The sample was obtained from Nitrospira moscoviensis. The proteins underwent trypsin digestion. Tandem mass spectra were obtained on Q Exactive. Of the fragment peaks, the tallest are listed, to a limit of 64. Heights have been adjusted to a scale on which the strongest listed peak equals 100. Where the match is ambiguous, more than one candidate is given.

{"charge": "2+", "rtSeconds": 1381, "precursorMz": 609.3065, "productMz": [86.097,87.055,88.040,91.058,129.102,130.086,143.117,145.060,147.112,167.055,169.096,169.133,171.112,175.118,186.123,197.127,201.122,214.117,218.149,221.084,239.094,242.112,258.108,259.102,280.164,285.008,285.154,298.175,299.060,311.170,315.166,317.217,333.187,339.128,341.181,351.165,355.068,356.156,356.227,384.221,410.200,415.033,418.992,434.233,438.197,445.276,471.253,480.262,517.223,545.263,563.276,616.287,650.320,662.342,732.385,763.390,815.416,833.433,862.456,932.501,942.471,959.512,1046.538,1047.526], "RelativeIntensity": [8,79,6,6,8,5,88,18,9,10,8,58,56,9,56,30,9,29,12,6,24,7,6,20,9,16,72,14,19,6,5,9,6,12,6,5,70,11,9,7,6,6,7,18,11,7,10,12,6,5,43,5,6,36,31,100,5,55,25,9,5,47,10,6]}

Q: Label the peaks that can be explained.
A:
m/z 175.118: y1 +R
m/z 333.187: y3 +TG
m/z 434.233: y4 +T
m/z 563.276: y5 +E
m/z 662.342: y6 +V
m/z 763.390: y7 +T
m/z 862.456: y8 +V
m/z 959.512: y9 +P
m/z 480.262: y9^2
m/z 145.060: b2 +SG
m/z 259.102: b3 +N
m/z 356.156: b4 +P
m/z 545.263: y5-H2O
m/z 471.253: y9-H2O^2
m/z 339.128: b4-NH3
m/z 438.197: b5-NH3
m/z 280.164: internal-PVT-H2O
m/z 298.175: internal-PVT
m/z 311.170: internal-NPV
m/z 87.055: N immonium

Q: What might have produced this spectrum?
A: {"SGNPVTVETTGR": "confident"}
Apparently also in the isolation window: AVNVTGTEQVAK (2+, m/z 608.83): y1 147.112, b2 171.112, y2 218.149, b3 285.154, y3 317.217, b4 384.221, y4 445.276, y7 732.385, y8 833.433, y9 932.501, y10 1046.538